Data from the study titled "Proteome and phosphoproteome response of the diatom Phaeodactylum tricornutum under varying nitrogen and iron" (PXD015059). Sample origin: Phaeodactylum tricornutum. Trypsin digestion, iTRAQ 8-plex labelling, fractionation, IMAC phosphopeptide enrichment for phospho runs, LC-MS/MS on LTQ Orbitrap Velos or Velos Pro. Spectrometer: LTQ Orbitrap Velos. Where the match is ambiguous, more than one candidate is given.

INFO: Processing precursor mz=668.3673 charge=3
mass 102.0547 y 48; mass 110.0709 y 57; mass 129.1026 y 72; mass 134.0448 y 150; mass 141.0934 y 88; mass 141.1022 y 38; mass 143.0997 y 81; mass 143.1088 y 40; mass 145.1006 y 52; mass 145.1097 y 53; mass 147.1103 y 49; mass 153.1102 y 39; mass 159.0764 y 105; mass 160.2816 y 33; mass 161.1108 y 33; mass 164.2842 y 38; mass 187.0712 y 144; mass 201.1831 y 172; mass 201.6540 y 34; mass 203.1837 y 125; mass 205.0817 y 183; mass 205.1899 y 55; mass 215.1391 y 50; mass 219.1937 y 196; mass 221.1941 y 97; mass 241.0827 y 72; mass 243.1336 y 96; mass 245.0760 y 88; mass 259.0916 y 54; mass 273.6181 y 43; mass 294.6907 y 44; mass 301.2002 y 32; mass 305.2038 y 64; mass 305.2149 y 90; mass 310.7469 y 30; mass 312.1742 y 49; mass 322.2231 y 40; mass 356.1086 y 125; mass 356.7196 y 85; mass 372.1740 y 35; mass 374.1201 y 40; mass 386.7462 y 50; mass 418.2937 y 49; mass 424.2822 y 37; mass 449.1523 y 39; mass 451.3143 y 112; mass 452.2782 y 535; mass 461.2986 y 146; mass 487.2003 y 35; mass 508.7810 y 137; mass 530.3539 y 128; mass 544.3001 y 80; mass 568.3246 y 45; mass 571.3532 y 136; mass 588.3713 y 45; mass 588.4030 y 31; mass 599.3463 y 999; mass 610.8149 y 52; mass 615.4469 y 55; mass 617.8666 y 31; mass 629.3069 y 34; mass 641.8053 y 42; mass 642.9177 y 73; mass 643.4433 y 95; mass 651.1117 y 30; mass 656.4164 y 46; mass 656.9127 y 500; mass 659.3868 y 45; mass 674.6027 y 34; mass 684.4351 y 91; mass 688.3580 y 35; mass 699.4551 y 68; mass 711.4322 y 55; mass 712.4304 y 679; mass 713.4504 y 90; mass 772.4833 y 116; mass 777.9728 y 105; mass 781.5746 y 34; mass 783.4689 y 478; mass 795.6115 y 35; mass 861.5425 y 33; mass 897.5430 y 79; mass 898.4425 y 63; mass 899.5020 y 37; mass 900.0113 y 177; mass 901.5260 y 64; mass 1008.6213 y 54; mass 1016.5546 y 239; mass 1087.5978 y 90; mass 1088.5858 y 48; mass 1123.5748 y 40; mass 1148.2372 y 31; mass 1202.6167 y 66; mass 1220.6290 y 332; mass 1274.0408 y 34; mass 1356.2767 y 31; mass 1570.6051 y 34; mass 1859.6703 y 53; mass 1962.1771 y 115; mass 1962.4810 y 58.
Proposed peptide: [+304.2054]-FFLAPK[+304.2054]IEEDAD
Match confidence: very high, 99%
Mods: an iTRAQ 8-plex tag on the N-terminus and an iTRAQ 8-plex tag on K6 | Mass error: -3.6 ppm | Bond coverage: 10 of 11 | Order not fixed by the main ion series: E9-D10
Identified fragments: b(2) = 599.35 | b(3) = 712.43 | b(1) = 452.28 | b(6)^2 = 656.91 | b(4) = 783.47 | y(8) = 1220.63 | int. PK[+304.2054]IEED = 1016.55 | y(2) = 205.08 | b(10)^2 = 900.01 | y(1) = 134.04 | y(2)-18 = 187.07 | a(2) = 571.35 | int. PK[+304.2054] = 530.35 | int. EED-18 = 356.11 | int. PK[+304.2054]IE = 772.48 | b(8)^2 = 777.97 | int. IE = 243.13 | int. PK[+304.2054]I = 643.44 | a(3) = 684.44 | b(7)^2 = 713.45 | whole tag = 305.21 | int. ED = 245.08 | int. EE-18 = 241.08 | y(8)-18 = 1202.62 | int. PK[+304.2054]IEE = 901.53 | int. EE = 259.09 | y(8)^2 = 610.81 | int. IE-28 = 215.14 | Imm-E = 102.05 | int. EED = 374.12 | y(7) = 1123.57 | y(4) = 449.15 | a(1) = 424.28 | int. IEED = 487.20 | int. IEE = 372.17